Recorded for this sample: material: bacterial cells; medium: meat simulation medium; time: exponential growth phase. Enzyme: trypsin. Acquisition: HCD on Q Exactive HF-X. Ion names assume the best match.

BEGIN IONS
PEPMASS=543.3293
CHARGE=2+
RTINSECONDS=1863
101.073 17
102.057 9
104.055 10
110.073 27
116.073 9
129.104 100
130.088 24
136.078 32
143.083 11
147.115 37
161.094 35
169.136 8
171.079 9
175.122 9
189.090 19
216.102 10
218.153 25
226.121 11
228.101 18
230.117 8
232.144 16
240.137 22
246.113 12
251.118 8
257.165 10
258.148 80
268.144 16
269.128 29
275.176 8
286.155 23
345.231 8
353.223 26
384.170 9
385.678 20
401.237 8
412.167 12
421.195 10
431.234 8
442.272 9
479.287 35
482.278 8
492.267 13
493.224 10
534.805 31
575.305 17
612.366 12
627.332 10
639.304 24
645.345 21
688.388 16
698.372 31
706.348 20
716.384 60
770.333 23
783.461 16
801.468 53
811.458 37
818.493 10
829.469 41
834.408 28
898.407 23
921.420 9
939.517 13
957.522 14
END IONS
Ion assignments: 147.115: y_1, 275.176: y_2, 716.384: y_6, 829.469: y_7, 957.522: y_8, 257.165: b_2, 627.332: b_5, 698.372: b_6, 811.458: b_7, 939.517: b_8, 130.088: y_1-NH3, 258.148: y_2-NH3, 442.272: y_4-NH3, 240.137: b_2-NH3, 353.223: b_3-NH3, 783.461: a_7, 534.805: precursor-NH3++
Sequences that fit: {"KQLEQALQK": "99%"}
Molecular formula: C47H84N14O15
Precursor error: +18.4 ppm
Explained intensity: 35%
Source protein: Putative transcriptional regulator MtlR with PTS EIIAB components (BTBSAS_60105, A0A2X0QN94)
Position in protein: 673-681
Residues whose order the peaks leave open: E4-Q5